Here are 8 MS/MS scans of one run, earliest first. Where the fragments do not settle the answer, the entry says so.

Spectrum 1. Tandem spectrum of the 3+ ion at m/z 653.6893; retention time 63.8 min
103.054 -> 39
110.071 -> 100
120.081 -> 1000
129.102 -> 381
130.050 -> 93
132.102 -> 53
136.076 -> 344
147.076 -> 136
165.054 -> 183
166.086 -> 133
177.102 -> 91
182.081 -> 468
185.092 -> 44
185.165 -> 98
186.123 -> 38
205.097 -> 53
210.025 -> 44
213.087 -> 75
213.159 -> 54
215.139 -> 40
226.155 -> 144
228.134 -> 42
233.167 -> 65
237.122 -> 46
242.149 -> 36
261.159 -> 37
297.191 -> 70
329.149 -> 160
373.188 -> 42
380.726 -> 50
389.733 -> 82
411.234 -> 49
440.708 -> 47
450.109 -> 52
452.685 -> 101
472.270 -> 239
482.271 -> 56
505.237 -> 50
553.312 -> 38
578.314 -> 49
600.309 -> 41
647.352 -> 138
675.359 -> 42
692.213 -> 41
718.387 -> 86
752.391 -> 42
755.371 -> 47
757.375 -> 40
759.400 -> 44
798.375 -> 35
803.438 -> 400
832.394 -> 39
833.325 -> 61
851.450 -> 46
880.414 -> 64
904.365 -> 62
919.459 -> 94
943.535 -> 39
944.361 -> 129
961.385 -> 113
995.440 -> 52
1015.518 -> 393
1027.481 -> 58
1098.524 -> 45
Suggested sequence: FLLARSDPDPKAPANKAF isolated at M+1
Confidence: 0.90
Chemical formula: C90H140N24O25 | Calculated monoisotopic mass: 1957.0421 Da | Matched intensity: 40% | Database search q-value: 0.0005 | Neutral mass: 1958.046 Da (M+1 peak)
Labelled peaks:
103.054 -> 39 = none
110.071 -> 100 = none
120.081 -> 1000 = imm F
129.102 -> 381 = none
130.050 -> 93 = none
132.102 -> 53 = none
136.076 -> 344 = none
147.076 -> 136 = none
165.054 -> 183 = none
166.086 -> 133 = y1
177.102 -> 91 = none
182.081 -> 468 = none
185.092 -> 44 = none
185.165 -> 98 = none
186.123 -> 38 = none
205.097 -> 53 = none
210.025 -> 44 = none
213.087 -> 75 = none
213.159 -> 54 = none
215.139 -> 40 = none
226.155 -> 144 = none
228.134 -> 42 = none
233.167 -> 65 = a2
237.122 -> 46 = y2
242.149 -> 36 = none
261.159 -> 37 = b2
297.191 -> 70 = PKA internal
329.149 -> 160 = none
373.188 -> 42 = none
380.726 -> 50 = none
389.733 -> 82 = none
411.234 -> 49 = PANK internal
440.708 -> 47 = none
450.109 -> 52 = none
452.685 -> 101 = none
472.270 -> 239 = y9²⁺
482.271 -> 56 = PANKA internal
505.237 -> 50 = none
553.312 -> 38 = none
578.314 -> 49 = y11²⁺
600.309 -> 41 = none
647.352 -> 138 = y6
675.359 -> 42 = none
692.213 -> 41 = none
718.387 -> 86 = y7
752.391 -> 42 = none
755.371 -> 47 = none
757.375 -> 40 = none
759.400 -> 44 = none
798.375 -> 35 = none
803.438 -> 400 = b7
832.394 -> 39 = none
833.325 -> 61 = none
851.450 -> 46 = none
880.414 -> 64 = none
904.365 -> 62 = none
919.459 -> 94 = none
943.535 -> 39 = y9
944.361 -> 129 = none
961.385 -> 113 = none
995.440 -> 52 = none
1015.518 -> 393 = b9
1027.481 -> 58 = none
1098.524 -> 45 = none

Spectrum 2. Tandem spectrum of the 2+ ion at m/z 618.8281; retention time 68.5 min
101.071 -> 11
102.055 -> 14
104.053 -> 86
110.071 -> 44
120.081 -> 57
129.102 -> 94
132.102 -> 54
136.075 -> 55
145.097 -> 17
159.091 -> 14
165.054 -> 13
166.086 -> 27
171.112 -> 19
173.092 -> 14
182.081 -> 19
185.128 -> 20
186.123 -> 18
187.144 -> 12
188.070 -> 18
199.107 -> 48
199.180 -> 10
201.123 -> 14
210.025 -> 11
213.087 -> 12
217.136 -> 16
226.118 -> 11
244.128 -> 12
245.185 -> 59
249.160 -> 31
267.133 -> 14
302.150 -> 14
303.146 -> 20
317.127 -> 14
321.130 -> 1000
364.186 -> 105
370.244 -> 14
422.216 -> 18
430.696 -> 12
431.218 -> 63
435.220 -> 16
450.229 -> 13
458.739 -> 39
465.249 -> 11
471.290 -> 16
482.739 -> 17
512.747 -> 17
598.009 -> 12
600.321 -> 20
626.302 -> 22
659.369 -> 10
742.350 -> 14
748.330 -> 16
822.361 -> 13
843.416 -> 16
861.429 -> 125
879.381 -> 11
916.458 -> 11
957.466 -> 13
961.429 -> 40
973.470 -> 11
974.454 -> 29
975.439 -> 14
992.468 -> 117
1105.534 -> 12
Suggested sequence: LGKATSTSDMLL
Confidence: 0.99
Chemical formula: C52H93N13O19S | Calculated monoisotopic mass: 1235.6431 Da | Precursor mass error: -1.2 ppm | Matched intensity: 23% | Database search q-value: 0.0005 | Neutral mass: 1235.642 Da
Labelled peaks:
101.071 -> 11 = none
102.055 -> 14 = none
104.053 -> 86 = imm M
110.071 -> 44 = none
120.081 -> 57 = none
129.102 -> 94 = none
132.102 -> 54 = y1
136.075 -> 55 = none
145.097 -> 17 = none
159.091 -> 14 = none
165.054 -> 13 = none
166.086 -> 27 = none
171.112 -> 19 = b2
173.092 -> 14 = none
182.081 -> 19 = none
185.128 -> 20 = none
186.123 -> 18 = none
187.144 -> 12 = none
188.070 -> 18 = none
199.107 -> 48 = none
199.180 -> 10 = none
201.123 -> 14 = none
210.025 -> 11 = none
213.087 -> 12 = none
217.136 -> 16 = none
226.118 -> 11 = none
244.128 -> 12 = none
245.185 -> 59 = y2
249.160 -> 31 = none
267.133 -> 14 = none
302.150 -> 14 = none
303.146 -> 20 = none
317.127 -> 14 = none
321.130 -> 1000 = none
364.186 -> 105 = none
370.244 -> 14 = b4
422.216 -> 18 = b9-H2O²⁺
430.696 -> 12 = none
431.218 -> 63 = b9²⁺
435.220 -> 16 = none
450.229 -> 13 = none
458.739 -> 39 = none
465.249 -> 11 = none
471.290 -> 16 = b5
482.739 -> 17 = none
512.747 -> 17 = none
598.009 -> 12 = none
600.321 -> 20 = none
626.302 -> 22 = none
659.369 -> 10 = b7
742.350 -> 14 = none
748.330 -> 16 = none
822.361 -> 13 = none
843.416 -> 16 = b9-H2O
861.429 -> 125 = b9
879.381 -> 11 = none
916.458 -> 11 = none
957.466 -> 13 = none
961.429 -> 40 = none
973.470 -> 11 = none
974.454 -> 29 = b10-H2O
975.439 -> 14 = b10-NH3
992.468 -> 117 = b10
1105.534 -> 12 = none

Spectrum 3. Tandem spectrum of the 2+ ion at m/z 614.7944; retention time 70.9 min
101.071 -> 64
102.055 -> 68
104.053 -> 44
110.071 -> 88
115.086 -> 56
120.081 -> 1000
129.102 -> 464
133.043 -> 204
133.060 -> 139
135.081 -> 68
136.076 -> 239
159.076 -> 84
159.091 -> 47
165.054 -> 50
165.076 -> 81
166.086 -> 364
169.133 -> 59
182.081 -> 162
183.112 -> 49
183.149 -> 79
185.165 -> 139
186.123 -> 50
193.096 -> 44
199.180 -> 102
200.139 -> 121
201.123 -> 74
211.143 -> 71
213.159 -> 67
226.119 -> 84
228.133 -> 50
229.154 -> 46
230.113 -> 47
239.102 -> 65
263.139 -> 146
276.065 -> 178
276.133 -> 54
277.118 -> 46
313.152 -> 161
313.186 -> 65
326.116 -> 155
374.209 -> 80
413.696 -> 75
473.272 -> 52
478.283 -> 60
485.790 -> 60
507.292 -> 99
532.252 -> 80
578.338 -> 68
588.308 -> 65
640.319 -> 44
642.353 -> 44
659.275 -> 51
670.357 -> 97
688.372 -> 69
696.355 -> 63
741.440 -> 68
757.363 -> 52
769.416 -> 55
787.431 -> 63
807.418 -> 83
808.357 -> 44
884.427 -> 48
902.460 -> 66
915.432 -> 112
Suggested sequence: EGKPIYVDC[Carbamidomethyl]F isolated at M+1
Confidence: 0.70
Close rivals: another sequence or form (prob. 0.30)
Neutral mass: 1227.574 Da (M+1 peak)
Labelled peaks:
101.071 -> 64 = none
102.055 -> 68 = a1
104.053 -> 44 = none
110.071 -> 88 = none
115.086 -> 56 = none
120.081 -> 1000 = imm F
129.102 -> 464 = none
133.043 -> 204 = imm C(cam)
133.060 -> 139 = none
135.081 -> 68 = none
136.076 -> 239 = imm Y
159.076 -> 84 = a2
159.091 -> 47 = none
165.054 -> 50 = none
165.076 -> 81 = none
166.086 -> 364 = y1
169.133 -> 59 = none
182.081 -> 162 = none
183.112 -> 49 = none
183.149 -> 79 = none
185.165 -> 139 = none
186.123 -> 50 = none
193.096 -> 44 = none
199.180 -> 102 = none
200.139 -> 121 = none
201.123 -> 74 = none
211.143 -> 71 = none
213.159 -> 67 = none
226.119 -> 84 = none
228.133 -> 50 = none
229.154 -> 46 = none
230.113 -> 47 = none
239.102 -> 65 = none
263.139 -> 146 = none
276.065 -> 178 = none
276.133 -> 54 = none
277.118 -> 46 = none
313.152 -> 161 = none
313.186 -> 65 = none
326.116 -> 155 = y2
374.209 -> 80 = PIY internal
413.696 -> 75 = none
473.272 -> 52 = PIYV internal
478.283 -> 60 = none
485.790 -> 60 = none
507.292 -> 99 = b5-H2O
532.252 -> 80 = none
578.338 -> 68 = none
588.308 -> 65 = none
640.319 -> 44 = none
642.353 -> 44 = none
659.275 -> 51 = none
670.357 -> 97 = b6-H2O
688.372 -> 69 = b6
696.355 -> 63 = none
741.440 -> 68 = none
757.363 -> 52 = none
769.416 -> 55 = b7-H2O
787.431 -> 63 = b7
807.418 -> 83 = none
808.357 -> 44 = none
884.427 -> 48 = none
902.460 -> 66 = b8
915.432 -> 112 = none

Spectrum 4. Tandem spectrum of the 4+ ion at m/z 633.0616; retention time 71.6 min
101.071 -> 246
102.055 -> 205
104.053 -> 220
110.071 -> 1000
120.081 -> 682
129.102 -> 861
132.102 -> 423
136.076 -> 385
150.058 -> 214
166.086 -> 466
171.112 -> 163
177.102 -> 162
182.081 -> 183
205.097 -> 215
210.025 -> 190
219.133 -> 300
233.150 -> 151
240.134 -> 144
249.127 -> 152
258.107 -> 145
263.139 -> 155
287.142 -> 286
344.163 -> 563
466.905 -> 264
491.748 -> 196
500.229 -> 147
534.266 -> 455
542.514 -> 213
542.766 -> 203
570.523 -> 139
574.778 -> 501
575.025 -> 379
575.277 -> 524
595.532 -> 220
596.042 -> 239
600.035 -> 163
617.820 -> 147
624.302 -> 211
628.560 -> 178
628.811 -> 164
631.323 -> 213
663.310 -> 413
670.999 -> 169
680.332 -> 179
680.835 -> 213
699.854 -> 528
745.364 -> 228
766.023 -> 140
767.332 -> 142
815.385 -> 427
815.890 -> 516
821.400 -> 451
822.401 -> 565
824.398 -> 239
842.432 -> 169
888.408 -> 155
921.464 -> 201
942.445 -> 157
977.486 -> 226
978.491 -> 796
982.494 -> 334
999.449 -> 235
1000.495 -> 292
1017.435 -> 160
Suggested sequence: RTFEEKDIELHLESSSHQETL isolated at M+1
Confidence: 0.99
Chemical formula: C108H170N30O40 | Calculated monoisotopic mass: 2527.2191 Da | Matched intensity: 34% | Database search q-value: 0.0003 | Neutral mass: 2528.217 Da (M+1 peak)
Labelled peaks:
101.071 -> 246 = imm Q
102.055 -> 205 = imm E
104.053 -> 220 = none
110.071 -> 1000 = imm H
120.081 -> 682 = imm F
129.102 -> 861 = none
132.102 -> 423 = y1
136.076 -> 385 = none
150.058 -> 214 = none
166.086 -> 466 = none
171.112 -> 163 = none
177.102 -> 162 = none
182.081 -> 183 = none
205.097 -> 215 = none
210.025 -> 190 = none
219.133 -> 300 = none
233.150 -> 151 = y2
240.134 -> 144 = none
249.127 -> 152 = none
258.107 -> 145 = none
263.139 -> 155 = none
287.142 -> 286 = none
344.163 -> 563 = none
466.905 -> 264 = b11³⁺
491.748 -> 196 = none
500.229 -> 147 = none
534.266 -> 455 = b4
542.514 -> 213 = none
542.766 -> 203 = none
570.523 -> 139 = none
574.778 -> 501 = b9²⁺
575.025 -> 379 = none
575.277 -> 524 = b9²⁺+i
595.532 -> 220 = none
596.042 -> 239 = none
600.035 -> 163 = none
617.820 -> 147 = none
624.302 -> 211 = none
628.560 -> 178 = precursor-NH3⁴⁺
628.811 -> 164 = precursor-NH3⁴⁺+i
631.323 -> 213 = b10²⁺
663.310 -> 413 = b5
670.999 -> 169 = none
680.332 -> 179 = b17³⁺
680.835 -> 213 = none
699.854 -> 528 = b11²⁺
745.364 -> 228 = none
766.023 -> 140 = b19³⁺
767.332 -> 142 = none
815.385 -> 427 = none
815.890 -> 516 = none
821.400 -> 451 = none
822.401 -> 565 = none
824.398 -> 239 = none
842.432 -> 169 = none
888.408 -> 155 = y8
921.464 -> 201 = none
942.445 -> 157 = none
977.486 -> 226 = none
978.491 -> 796 = none
982.494 -> 334 = none
999.449 -> 235 = none
1000.495 -> 292 = none
1017.435 -> 160 = none

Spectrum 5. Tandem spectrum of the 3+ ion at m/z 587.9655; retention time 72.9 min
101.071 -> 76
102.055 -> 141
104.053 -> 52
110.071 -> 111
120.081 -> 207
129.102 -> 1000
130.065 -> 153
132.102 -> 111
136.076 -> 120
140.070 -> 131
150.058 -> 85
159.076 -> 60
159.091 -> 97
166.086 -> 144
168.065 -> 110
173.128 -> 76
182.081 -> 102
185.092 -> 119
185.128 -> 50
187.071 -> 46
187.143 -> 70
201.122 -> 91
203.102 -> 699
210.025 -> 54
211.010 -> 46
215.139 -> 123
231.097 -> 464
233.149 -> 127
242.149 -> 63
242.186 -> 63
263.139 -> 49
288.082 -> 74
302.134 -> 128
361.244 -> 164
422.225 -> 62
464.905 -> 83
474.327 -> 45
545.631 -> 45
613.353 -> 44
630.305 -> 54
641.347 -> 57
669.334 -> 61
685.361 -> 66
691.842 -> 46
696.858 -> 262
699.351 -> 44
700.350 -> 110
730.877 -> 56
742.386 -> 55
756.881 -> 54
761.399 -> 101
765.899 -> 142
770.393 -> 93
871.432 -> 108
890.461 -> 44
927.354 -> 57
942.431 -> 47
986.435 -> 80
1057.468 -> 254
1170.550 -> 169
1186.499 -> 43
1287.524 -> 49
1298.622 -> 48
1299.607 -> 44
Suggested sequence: TEAIRNWEGDDIKTL isolated at M+1
Confidence: 0.99
Chemical formula: C76H121N21O27 | Calculated monoisotopic mass: 1759.8741 Da | Matched intensity: 34% | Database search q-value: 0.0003 | Neutral mass: 1760.875 Da (M+1 peak)
Labelled peaks:
101.071 -> 76 = none
102.055 -> 141 = imm E
104.053 -> 52 = none
110.071 -> 111 = none
120.081 -> 207 = none
129.102 -> 1000 = none
130.065 -> 153 = none
132.102 -> 111 = y1
136.076 -> 120 = none
140.070 -> 131 = none
150.058 -> 85 = none
159.076 -> 60 = none
159.091 -> 97 = imm W
166.086 -> 144 = none
168.065 -> 110 = none
173.128 -> 76 = none
182.081 -> 102 = none
185.092 -> 119 = none
185.128 -> 50 = none
187.071 -> 46 = none
187.143 -> 70 = none
201.122 -> 91 = none
203.102 -> 699 = a2
210.025 -> 54 = none
211.010 -> 46 = none
215.139 -> 123 = y2-H2O
231.097 -> 464 = b2
233.149 -> 127 = y2
242.149 -> 63 = none
242.186 -> 63 = none
263.139 -> 49 = none
288.082 -> 74 = GDD internal
302.134 -> 128 = b3
361.244 -> 164 = y3
422.225 -> 62 = none
464.905 -> 83 = none
474.327 -> 45 = y4
545.631 -> 45 = none
613.353 -> 44 = none
630.305 -> 54 = none
641.347 -> 57 = none
669.334 -> 61 = none
685.361 -> 66 = b6
691.842 -> 46 = none
696.858 -> 262 = none
699.351 -> 44 = none
700.350 -> 110 = none
730.877 -> 56 = none
742.386 -> 55 = none
756.881 -> 54 = none
761.399 -> 101 = y7
765.899 -> 142 = y13²⁺
770.393 -> 93 = none
871.432 -> 108 = b7
890.461 -> 44 = none
927.354 -> 57 = none
942.431 -> 47 = none
986.435 -> 80 = none
1057.468 -> 254 = none
1170.550 -> 169 = none
1186.499 -> 43 = none
1287.524 -> 49 = none
1298.622 -> 48 = none
1299.607 -> 44 = none

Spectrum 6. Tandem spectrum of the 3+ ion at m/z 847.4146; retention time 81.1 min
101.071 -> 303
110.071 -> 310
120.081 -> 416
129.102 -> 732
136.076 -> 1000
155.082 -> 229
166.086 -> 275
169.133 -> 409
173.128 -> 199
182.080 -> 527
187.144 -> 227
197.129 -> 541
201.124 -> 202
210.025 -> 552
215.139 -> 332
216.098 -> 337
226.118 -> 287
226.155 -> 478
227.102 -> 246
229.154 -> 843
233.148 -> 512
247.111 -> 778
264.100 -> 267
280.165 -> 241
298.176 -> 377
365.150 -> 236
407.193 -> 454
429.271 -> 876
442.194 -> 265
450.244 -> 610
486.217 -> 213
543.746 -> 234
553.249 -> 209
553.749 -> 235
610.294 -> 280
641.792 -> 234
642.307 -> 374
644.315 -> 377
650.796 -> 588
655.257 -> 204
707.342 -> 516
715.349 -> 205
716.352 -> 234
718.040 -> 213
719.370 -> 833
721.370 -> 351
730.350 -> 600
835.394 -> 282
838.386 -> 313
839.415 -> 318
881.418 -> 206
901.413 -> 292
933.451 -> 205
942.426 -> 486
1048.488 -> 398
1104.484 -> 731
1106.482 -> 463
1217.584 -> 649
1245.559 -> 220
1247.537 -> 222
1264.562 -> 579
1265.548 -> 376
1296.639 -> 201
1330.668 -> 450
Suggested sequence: RNTGTEAPDYLATVDVDPKSPQY isolated at M+3
Confidence: 0.90
Chemical formula: C110H169N29O40 | Calculated monoisotopic mass: 2536.2082 Da | Matched intensity: 22% | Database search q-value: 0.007 | Neutral mass: 2539.222 Da (M+3 peak)
Labelled peaks:
101.071 -> 303 = imm Q
110.071 -> 310 = none
120.081 -> 416 = none
129.102 -> 732 = none
136.076 -> 1000 = imm Y
155.082 -> 229 = none
166.086 -> 275 = none
169.133 -> 409 = none
173.128 -> 199 = none
182.080 -> 527 = y1
187.144 -> 227 = none
197.129 -> 541 = none
201.124 -> 202 = none
210.025 -> 552 = none
215.139 -> 332 = none
216.098 -> 337 = none
226.118 -> 287 = none
226.155 -> 478 = none
227.102 -> 246 = none
229.154 -> 843 = none
233.148 -> 512 = none
247.111 -> 778 = none
264.100 -> 267 = none
280.165 -> 241 = none
298.176 -> 377 = none
365.150 -> 236 = none
407.193 -> 454 = y3
429.271 -> 876 = none
442.194 -> 265 = none
450.244 -> 610 = none
486.217 -> 213 = none
543.746 -> 234 = none
553.249 -> 209 = b10²⁺
553.749 -> 235 = b10²⁺+i
610.294 -> 280 = none
641.792 -> 234 = none
642.307 -> 374 = none
644.315 -> 377 = none
650.796 -> 588 = none
655.257 -> 204 = none
707.342 -> 516 = none
715.349 -> 205 = none
716.352 -> 234 = none
718.040 -> 213 = none
719.370 -> 833 = y6
721.370 -> 351 = none
730.350 -> 600 = b7
835.394 -> 282 = none
838.386 -> 313 = none
839.415 -> 318 = none
881.418 -> 206 = none
901.413 -> 292 = b17-NH3²⁺
933.451 -> 205 = y8
942.426 -> 486 = b9
1048.488 -> 398 = y9
1104.484 -> 731 = none
1106.482 -> 463 = none
1217.584 -> 649 = none
1245.559 -> 220 = none
1247.537 -> 222 = none
1264.562 -> 579 = none
1265.548 -> 376 = none
1296.639 -> 201 = none
1330.668 -> 450 = none

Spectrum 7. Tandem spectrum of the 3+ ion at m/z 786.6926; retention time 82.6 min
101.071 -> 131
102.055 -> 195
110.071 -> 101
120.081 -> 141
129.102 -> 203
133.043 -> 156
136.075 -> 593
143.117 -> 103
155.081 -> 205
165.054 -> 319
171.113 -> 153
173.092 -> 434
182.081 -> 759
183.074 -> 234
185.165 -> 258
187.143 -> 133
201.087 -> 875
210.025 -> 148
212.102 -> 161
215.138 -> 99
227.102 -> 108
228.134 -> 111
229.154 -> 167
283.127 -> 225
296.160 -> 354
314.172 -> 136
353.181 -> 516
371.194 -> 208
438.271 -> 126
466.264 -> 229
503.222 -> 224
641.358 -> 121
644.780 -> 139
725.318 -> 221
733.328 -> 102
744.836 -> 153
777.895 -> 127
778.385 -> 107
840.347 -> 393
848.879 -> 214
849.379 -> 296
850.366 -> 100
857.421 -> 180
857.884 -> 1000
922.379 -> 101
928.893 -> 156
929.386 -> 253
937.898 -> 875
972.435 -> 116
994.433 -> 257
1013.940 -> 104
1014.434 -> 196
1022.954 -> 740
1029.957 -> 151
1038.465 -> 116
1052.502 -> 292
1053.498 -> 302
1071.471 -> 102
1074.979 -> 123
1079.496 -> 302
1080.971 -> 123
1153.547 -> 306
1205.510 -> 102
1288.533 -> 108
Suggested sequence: EALGLC[Carbamidomethyl]PEGQGATLVDRGDNTY with a sodium ion in place of a proton (+21.982 Da); the site is not settled
Confidence: 0.90
Neutral mass: 2357.056 Da
Labelled peaks:
101.071 -> 131 = imm Q
102.055 -> 195 = a1
110.071 -> 101 = none
120.081 -> 141 = none
129.102 -> 203 = none
133.043 -> 156 = imm C(cam)
136.075 -> 593 = imm Y
143.117 -> 103 = LG-CO internal
155.081 -> 205 = none
165.054 -> 319 = none
171.113 -> 153 = LG internal
173.092 -> 434 = a2
182.081 -> 759 = y1
183.074 -> 234 = b2-H2O
185.165 -> 258 = none
187.143 -> 133 = TL-CO internal
201.087 -> 875 = b2
210.025 -> 148 = none
212.102 -> 161 = none
215.138 -> 99 = TL internal
227.102 -> 108 = none
228.134 -> 111 = none
229.154 -> 167 = none
283.127 -> 225 = y2
296.160 -> 354 = b3-H2O
314.172 -> 136 = b3
353.181 -> 516 = b4-H2O
371.194 -> 208 = b4
438.271 -> 126 = none
466.264 -> 229 = b5-H2O
503.222 -> 224 = none
641.358 -> 121 = none
644.780 -> 139 = none
725.318 -> 221 = y6
733.328 -> 102 = none
744.836 -> 153 = none
777.895 -> 127 = none
778.385 -> 107 = none
840.347 -> 393 = y7
848.879 -> 214 = y16-H2O²⁺
849.379 -> 296 = y16-NH3²⁺
850.366 -> 100 = none
857.421 -> 180 = none
857.884 -> 1000 = y16²⁺
922.379 -> 101 = y8-NH3
928.893 -> 156 = y17-H2O²⁺
929.386 -> 253 = y17-NH3²⁺
937.898 -> 875 = y17²⁺
972.435 -> 116 = b19-H2O²⁺
994.433 -> 257 = y18²⁺
1013.940 -> 104 = y19-H2O²⁺
1014.434 -> 196 = y19-NH3²⁺
1022.954 -> 740 = y19²⁺
1029.957 -> 151 = b20-NH3²⁺
1038.465 -> 116 = b20²⁺
1052.502 -> 292 = y9
1053.498 -> 302 = y9+i
1071.471 -> 102 = none
1074.979 -> 123 = none
1079.496 -> 302 = y20²⁺
1080.971 -> 123 = none
1153.547 -> 306 = y10
1205.510 -> 102 = b12
1288.533 -> 108 = none

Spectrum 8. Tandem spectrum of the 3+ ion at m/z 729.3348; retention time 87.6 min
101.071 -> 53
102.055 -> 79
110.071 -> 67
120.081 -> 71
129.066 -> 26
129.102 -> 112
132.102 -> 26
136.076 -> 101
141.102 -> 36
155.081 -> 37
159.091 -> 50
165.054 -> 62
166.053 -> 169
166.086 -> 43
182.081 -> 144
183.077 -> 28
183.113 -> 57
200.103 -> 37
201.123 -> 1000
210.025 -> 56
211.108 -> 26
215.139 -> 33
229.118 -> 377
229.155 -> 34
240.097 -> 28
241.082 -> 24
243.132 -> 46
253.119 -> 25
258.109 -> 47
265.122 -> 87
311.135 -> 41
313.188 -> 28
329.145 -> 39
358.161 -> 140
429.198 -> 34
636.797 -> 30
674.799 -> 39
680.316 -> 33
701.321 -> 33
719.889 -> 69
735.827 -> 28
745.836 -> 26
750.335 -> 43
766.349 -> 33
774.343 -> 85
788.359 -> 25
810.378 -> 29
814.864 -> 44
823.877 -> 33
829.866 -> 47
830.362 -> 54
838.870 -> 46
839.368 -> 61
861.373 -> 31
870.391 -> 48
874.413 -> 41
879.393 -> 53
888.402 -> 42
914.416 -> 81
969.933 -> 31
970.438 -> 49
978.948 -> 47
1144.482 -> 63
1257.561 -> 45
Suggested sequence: DLEAQEEILHQEGHSMGVY isolated at M+1
Confidence: 0.90
Chemical formula: C93H141N25O34S | Calculated monoisotopic mass: 2183.9793 Da | Matched intensity: 60% | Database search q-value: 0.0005 | Neutral mass: 2184.983 Da (M+1 peak)
Labelled peaks:
101.071 -> 53 = imm Q
102.055 -> 79 = imm E
110.071 -> 67 = imm H
120.081 -> 71 = none
129.066 -> 26 = none
129.102 -> 112 = none
132.102 -> 26 = none
136.076 -> 101 = imm Y
141.102 -> 36 = none
155.081 -> 37 = none
159.091 -> 50 = none
165.054 -> 62 = none
166.053 -> 169 = none
166.086 -> 43 = none
182.081 -> 144 = y1
183.077 -> 28 = none
183.113 -> 57 = none
200.103 -> 37 = AQ internal
201.123 -> 1000 = a2
210.025 -> 56 = none
211.108 -> 26 = b2-H2O
215.139 -> 33 = LE-CO internal
229.118 -> 377 = b2
229.155 -> 34 = none
240.097 -> 28 = QE-H2O internal
241.082 -> 24 = none
243.132 -> 46 = LE internal
253.119 -> 25 = none
258.109 -> 47 = QE internal
265.122 -> 87 = none
311.135 -> 41 = EAQ-H2O internal
313.188 -> 28 = none
329.145 -> 39 = EAQ internal
358.161 -> 140 = b3
429.198 -> 34 = b4
636.797 -> 30 = none
674.799 -> 39 = none
680.316 -> 33 = none
701.321 -> 33 = none
719.889 -> 69 = none
735.827 -> 28 = none
745.836 -> 26 = none
750.335 -> 43 = y7
766.349 -> 33 = none
774.343 -> 85 = none
788.359 -> 25 = none
810.378 -> 29 = none
814.864 -> 44 = y14²⁺
823.877 -> 33 = none
829.866 -> 47 = none
830.362 -> 54 = none
838.870 -> 46 = none
839.368 -> 61 = none
861.373 -> 31 = none
870.391 -> 48 = y15-NH3²⁺
874.413 -> 41 = none
879.393 -> 53 = none
888.402 -> 42 = none
914.416 -> 81 = y16²⁺
969.933 -> 31 = y17-H2O²⁺
970.438 -> 49 = y17-NH3²⁺
978.948 -> 47 = y17²⁺
1144.482 -> 63 = y10
1257.561 -> 45 = y11

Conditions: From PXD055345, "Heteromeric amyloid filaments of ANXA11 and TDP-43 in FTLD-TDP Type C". Material from Homo sapiens was analysed. Sarkosyl-insoluble filaments were extracted from cortex of individuals with FTLD-TDP Type C and analysed by chymotryptic peptide mass spectrometry. The aim was to identify the proteins that make up the filaments, including ANXA11 together with TDP-43. Runs are STAGE-tip peptide fractions from two individuals. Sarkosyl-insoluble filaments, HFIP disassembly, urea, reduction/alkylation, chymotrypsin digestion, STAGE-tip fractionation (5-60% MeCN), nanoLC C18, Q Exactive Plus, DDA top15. The sample: material: prefrontal cortex, sarkosyl-insoluble filament extract; clinical group: FTLD-TDP type C; extract: sarkosyl-insoluble, chymotrypsin digest; fraction: 2. The proteins had been digested by chymotrypsin. For these measurements the instrument was Q Exactive Plus and fragmentation was done by HCD.